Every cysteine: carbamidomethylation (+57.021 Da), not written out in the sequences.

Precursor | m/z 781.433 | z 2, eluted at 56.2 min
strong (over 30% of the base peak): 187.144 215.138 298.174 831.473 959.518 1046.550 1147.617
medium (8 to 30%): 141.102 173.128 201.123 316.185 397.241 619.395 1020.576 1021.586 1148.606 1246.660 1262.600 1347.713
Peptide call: TITVTSGAPDAFLLR
Confidence: 0.99
Elemental formula: C70H116N18O22
Cleavages seen: 7 of 14
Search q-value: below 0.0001
Protein match: Dipeptide/oligopeptide ABC transporter periplasmic protein (RAM_17610, A0A9R0NWP2)
Location: 149-163
Protein's organism: Amycolatopsis mediterranei
Observed mass: 1560.851 Da
Residues whose order the peaks leave open: T1-I2, G7-A8, P9-D10, A11-R15
Fragment matches: 173.128 (int TV-CO), 187.144 (a2), 201.123 (int TV), 215.138 (b2), 298.174 (b3-H2O), 316.185 (b3), 397.241 (b4-H2O), 619.395 (y5), 831.473 (y7), 959.518 (y9), 1046.550 (y10), 1147.617 (y11), 1246.660 (y12), 1347.713 (y13)

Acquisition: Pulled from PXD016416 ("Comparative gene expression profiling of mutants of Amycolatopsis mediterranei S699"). Source organism: Amycolatopsis mediterranei S699. Experimental condition: material: cells. The peptides result from digestion with trypsin. The data come from Q Exactive.